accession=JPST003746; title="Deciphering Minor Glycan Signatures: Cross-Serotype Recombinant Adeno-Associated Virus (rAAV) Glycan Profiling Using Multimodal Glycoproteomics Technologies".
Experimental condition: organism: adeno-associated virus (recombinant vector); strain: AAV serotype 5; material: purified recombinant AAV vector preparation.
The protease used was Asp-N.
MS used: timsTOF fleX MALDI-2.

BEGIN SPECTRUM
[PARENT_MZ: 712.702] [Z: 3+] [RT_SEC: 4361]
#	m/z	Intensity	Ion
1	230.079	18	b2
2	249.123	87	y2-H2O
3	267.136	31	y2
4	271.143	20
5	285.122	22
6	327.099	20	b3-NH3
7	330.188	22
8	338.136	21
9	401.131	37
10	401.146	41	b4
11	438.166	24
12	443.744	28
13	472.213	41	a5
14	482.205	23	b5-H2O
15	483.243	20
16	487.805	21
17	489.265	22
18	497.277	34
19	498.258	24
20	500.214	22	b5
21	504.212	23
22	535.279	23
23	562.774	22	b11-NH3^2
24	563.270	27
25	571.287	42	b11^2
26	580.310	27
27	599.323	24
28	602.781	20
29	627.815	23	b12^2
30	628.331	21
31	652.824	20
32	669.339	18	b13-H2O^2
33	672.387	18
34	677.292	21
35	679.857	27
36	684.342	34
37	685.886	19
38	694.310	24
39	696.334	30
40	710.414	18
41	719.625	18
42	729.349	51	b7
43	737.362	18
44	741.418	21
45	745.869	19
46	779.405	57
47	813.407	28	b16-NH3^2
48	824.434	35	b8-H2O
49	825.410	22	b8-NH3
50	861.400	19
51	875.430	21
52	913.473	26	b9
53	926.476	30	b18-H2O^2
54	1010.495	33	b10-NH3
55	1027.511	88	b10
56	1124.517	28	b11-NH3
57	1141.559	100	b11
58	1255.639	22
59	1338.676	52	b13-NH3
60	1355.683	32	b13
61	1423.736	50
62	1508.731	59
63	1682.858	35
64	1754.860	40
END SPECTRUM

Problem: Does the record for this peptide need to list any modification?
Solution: None to report.

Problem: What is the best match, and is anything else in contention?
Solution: DNNGVKTIANNLTSTVQVFT [very high, 99%]

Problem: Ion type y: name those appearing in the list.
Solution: y2.